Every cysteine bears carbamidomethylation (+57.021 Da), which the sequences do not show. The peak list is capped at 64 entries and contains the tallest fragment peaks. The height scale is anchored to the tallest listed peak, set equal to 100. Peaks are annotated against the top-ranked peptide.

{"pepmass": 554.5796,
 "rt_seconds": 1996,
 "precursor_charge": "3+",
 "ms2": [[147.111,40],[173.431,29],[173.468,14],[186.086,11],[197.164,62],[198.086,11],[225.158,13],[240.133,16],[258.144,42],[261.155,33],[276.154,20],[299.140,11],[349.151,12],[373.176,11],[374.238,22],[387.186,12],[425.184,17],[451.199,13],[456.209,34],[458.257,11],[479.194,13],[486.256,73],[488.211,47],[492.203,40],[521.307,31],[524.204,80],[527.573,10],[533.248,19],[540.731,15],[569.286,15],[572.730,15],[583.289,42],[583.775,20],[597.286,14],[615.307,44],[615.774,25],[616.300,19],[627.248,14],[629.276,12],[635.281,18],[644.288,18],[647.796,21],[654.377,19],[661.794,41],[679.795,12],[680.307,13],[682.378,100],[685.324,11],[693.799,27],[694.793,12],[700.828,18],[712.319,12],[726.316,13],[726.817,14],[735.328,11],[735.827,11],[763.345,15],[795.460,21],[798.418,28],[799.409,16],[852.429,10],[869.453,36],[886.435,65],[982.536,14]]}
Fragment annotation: -
Possible peptides: none found
Precursor neutral mass: 1660.717 Da

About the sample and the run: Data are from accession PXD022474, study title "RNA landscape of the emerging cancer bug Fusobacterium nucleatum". The sample comes from Fusobacterium nucleatum subsp. nucleatum ATCC 23726. Sample details: strain: ATCC 23726. Protease: trypsin. Instrument = Orbitrap Fusion; fragmentation = HCD.